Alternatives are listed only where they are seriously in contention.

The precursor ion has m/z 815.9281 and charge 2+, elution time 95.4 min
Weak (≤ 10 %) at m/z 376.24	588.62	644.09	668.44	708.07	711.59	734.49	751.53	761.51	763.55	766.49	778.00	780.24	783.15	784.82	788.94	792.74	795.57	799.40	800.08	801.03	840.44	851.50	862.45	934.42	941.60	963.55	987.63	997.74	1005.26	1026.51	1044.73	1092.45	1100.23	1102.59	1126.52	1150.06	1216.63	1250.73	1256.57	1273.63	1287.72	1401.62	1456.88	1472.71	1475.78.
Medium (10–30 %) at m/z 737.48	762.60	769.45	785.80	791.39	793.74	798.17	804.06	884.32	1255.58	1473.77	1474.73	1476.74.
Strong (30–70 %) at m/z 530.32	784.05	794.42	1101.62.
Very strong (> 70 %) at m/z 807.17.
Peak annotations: p-H2O(2+) at 807.17, y8 at 1101.62, b3 at 530.32, b10 at 1255.58, b6 at 791.39, y4 at 769.45, y9 at 1216.63, y3 at 668.44, y5 at 840.44, y1 at 376.24, y10 at 1287.72, b7 at 862.45, b8 at 963.55, y4-H2O at 751.53, b9 at 1126.52, y7-H2O at 1026.51, y8 isotope at 1102.59, b10 isotope at 1256.57, y6 at 987.63
Leading candidate: (tmt)-NADGGFATYEK(tmt), 99%
PTMs: a TMT 6/10/11-plex tag on the N-terminus and a TMT 6/10/11-plex tag on K11 | Matched intensity: 45% | Bond coverage: 9 of 10 | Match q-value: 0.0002 | Protein match: Lanosterol synthase (Lss, Q8BLN5) | Location: 496-506 | Protein's organism: Mus musculus | Precursor neutral mass: 1629.842 Da | Order not fixed by the main ion series: none

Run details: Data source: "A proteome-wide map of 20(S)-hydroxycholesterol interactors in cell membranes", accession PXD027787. Source species: Mus musculus. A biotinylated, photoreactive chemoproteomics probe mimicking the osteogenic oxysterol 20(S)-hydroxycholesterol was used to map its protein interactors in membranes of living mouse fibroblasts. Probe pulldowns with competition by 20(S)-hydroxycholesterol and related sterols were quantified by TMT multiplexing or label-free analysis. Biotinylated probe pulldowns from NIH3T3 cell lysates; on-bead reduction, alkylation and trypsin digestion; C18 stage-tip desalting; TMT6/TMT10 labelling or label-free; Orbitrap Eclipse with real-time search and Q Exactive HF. Sample details: strain: NIH3T3; material: cell lysate; extract: biotinylated 20(S)-hydroxycholesterol probe pulldown; method: TMT6plex labelling, real-time search. The protein sample was treated with trypsin for digestion. MS/MS fragmentation: CID. Expect fragment mass errors of up to 0.5 m/z.